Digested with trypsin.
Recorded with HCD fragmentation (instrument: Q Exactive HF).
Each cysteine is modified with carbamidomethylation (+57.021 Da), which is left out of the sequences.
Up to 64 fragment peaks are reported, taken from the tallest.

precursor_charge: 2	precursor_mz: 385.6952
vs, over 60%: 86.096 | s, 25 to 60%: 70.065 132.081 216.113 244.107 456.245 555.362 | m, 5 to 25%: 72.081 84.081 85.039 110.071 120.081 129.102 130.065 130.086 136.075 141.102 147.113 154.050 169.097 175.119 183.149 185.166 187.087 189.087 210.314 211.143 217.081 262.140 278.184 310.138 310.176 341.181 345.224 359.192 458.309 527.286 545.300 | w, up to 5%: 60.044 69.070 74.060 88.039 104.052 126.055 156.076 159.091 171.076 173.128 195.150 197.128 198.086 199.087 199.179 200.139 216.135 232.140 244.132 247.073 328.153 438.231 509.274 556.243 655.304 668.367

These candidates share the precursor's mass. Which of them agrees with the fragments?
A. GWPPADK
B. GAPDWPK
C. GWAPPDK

C, peptide GWAPPDK. A count of matched b and y ions gives 4 for A, 1 for B and 6 for C.

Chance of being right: 0.99
Labelled peaks:
m/z 70.065: P immonium
m/z 244.107: b2
m/z 216.113: a2
m/z 456.245: y4
m/z 359.192: y3
m/z 129.102: y1-H2O
m/z 84.081: K-NH3 immonium
m/z 527.286: y5
m/z 147.113: y1
m/z 310.138: PPD internal
m/z 130.086: y1-NH3
m/z 262.140: y2
m/z 341.181: y3-H2O
m/z 88.039: D immonium
m/z 509.274: y5-H2O
m/z 438.231: y4-H2O
m/z 244.132: y2-H2O
m/z 159.091: W immonium